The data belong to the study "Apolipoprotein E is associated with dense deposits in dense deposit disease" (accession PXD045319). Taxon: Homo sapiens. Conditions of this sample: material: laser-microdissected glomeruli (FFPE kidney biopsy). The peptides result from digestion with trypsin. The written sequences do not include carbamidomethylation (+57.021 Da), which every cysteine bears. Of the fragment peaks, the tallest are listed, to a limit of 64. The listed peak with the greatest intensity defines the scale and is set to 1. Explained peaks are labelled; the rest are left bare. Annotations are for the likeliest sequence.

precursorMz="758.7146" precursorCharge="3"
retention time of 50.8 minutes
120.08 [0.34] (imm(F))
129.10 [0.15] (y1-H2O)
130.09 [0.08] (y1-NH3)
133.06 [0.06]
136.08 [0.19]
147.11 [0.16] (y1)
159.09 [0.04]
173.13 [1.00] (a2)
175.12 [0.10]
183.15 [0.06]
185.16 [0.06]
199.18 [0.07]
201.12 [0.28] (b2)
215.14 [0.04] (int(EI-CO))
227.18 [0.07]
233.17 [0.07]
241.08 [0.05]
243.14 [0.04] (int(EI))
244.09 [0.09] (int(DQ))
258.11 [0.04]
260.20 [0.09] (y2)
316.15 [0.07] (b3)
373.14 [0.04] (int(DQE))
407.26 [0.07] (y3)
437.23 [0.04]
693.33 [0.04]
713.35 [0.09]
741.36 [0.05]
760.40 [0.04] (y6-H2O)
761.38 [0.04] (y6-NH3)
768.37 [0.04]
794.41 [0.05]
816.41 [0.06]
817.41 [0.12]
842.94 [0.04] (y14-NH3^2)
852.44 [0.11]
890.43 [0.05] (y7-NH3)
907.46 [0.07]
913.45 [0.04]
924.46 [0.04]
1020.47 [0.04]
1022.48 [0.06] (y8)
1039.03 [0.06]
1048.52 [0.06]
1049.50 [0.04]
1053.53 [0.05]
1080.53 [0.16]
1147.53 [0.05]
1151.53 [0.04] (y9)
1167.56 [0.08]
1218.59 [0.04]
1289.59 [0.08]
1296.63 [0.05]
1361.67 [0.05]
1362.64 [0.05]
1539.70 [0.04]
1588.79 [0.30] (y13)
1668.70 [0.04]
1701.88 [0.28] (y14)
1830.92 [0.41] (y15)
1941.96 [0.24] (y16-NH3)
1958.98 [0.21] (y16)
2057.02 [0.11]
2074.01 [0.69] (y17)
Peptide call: SLDQEIARPLEN[Deamidated]ENQEFLK 95%
Modifications: deamidation on N12 | Formula: C98H156N26O36 | Theoretical neutral mass: 2273.1176 Da | Precursor error: +1.9 ppm | Intensity explained: 66% | Measured neutral mass: 2273.122 Da